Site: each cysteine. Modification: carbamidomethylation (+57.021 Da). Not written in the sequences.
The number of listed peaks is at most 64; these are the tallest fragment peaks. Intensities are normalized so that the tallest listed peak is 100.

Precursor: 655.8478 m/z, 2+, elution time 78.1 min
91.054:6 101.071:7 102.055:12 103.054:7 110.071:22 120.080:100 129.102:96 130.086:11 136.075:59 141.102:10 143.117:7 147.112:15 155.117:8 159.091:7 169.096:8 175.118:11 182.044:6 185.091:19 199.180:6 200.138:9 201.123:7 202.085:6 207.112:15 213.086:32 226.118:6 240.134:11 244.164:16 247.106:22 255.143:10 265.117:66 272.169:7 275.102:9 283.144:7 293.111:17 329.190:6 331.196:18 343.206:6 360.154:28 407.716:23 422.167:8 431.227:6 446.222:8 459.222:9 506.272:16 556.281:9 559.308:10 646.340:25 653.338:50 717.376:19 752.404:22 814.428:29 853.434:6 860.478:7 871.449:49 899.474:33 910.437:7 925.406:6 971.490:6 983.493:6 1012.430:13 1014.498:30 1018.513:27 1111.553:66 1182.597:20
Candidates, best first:
1. KAPDFVFYAPR, probability 99%
Modified residues: none
Molecular formula: C64H91N15O15
Monoisotopic mass: 1309.6819 Da
Matched intensity: 40%
Backbone bonds with an ion: 10 of 10
Protein's organism: Mytilus edulis
Residues the ladder does not order: none
Ions assigned: imm F (120.08) | imm Y (136.08) | y_1 (175.12) | b_2 (200.14) | y_2-NH3 (255.14) | y_2 (272.17) | y_3 (343.21) | int. PDF (360.15) | int. PDFV (459.22) | y_4 (506.27) | y_9²⁺ (556.28) | y_5 (653.34) | y_6 (752.40) | y_7 (899.47) | y_8 (1014.50) | y_9 (1111.55) | y_10 (1182.60)
Probable second peptide in the scan: EYFGPASLDSPK (2+, m/z 655.82): y_1 (147.11) | y_2 (244.16) | b_2 (293.11) | y_3 (331.20) | y_4 (446.22) | y_5 (559.31) | y_6 (646.34) | y_7 (717.38) | y_8 (814.43) | y_9 (871.45) | y_10 (1018.51)

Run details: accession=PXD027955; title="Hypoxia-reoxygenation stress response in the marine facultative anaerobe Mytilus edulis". Taxon: Mytilus edulis. Recorded for this sample: material: digestive gland mitochondria; extract: phosphoprotein enrichment; treatment: normoxic control. The proteins had been digested by trypsin. Data were collected on Q Exactive.